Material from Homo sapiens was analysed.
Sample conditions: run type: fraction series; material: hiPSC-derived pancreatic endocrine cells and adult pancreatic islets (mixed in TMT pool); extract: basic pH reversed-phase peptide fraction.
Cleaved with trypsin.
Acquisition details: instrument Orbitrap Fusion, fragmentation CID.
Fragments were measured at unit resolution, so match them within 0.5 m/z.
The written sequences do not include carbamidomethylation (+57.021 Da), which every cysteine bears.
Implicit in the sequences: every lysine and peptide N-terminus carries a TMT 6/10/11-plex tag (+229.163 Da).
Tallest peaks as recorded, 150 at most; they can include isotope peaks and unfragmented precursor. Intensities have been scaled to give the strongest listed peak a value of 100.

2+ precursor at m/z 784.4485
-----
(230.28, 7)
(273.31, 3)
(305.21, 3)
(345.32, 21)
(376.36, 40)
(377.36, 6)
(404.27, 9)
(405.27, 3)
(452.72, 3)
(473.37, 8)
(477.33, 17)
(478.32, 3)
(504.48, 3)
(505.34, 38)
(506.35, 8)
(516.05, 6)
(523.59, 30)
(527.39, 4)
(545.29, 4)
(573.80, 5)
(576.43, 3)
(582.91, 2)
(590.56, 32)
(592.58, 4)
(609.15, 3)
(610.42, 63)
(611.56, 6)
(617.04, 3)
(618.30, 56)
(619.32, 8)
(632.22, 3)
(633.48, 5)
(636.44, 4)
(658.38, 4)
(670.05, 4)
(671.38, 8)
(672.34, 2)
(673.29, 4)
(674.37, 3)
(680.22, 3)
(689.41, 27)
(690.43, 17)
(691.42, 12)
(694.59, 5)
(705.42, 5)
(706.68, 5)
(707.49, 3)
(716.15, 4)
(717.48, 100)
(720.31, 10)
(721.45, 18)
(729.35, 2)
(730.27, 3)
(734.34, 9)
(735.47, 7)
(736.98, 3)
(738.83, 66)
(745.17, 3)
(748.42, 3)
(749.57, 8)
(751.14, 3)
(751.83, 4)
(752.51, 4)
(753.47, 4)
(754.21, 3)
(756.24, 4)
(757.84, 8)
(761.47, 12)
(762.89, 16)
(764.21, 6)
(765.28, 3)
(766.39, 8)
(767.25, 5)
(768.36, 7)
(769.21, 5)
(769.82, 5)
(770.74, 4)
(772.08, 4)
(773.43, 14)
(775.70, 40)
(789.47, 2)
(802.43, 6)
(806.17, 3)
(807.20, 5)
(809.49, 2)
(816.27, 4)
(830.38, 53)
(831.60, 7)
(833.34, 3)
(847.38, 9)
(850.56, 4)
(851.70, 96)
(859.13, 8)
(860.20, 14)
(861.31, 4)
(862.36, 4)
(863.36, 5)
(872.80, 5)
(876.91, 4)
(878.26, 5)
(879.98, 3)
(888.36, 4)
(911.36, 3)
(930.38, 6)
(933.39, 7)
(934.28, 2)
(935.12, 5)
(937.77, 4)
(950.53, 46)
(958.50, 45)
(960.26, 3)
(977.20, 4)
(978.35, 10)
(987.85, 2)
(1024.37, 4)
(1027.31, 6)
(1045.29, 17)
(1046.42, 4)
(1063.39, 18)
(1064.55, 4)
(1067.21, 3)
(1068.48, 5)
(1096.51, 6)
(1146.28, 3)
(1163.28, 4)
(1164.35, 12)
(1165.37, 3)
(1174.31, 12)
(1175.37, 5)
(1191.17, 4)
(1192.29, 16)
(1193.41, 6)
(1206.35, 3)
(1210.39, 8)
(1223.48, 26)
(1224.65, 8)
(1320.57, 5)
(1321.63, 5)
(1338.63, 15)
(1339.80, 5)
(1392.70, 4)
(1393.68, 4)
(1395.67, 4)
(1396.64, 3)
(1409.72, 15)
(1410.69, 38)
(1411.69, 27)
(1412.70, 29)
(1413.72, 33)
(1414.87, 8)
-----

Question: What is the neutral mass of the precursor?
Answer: From (m/z − 1.00728) × 2 we get 1566.882 Da.

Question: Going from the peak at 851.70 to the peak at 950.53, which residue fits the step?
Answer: The gap is 98.83, which matches valine (V), residue mass 99.07.

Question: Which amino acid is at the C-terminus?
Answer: K (lysine).

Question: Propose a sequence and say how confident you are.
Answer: DCLVLQSFK
Match confidence: 99%
Not ruled out: -

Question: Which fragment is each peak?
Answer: 376.36: y1 | 610.42: y3 | 851.70: y5 | 950.53: y6 | 345.32: b1 | 505.34: b2 | 618.30: b3 | 717.48: b4 | 830.38: b5 | 958.50: b6 | 721.45: y4-NH3 | 477.33: a2 | 590.56: a3 | 689.41: a4 | 523.59: y2 or y7-H2O^2 | 775.70: prec-H2O^2 | 377.36: y1+i | 506.35: b2+i | 611.56: y3+i | 619.32: b3+i

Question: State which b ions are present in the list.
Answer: b1, b2, b3, b4, b5 and b6.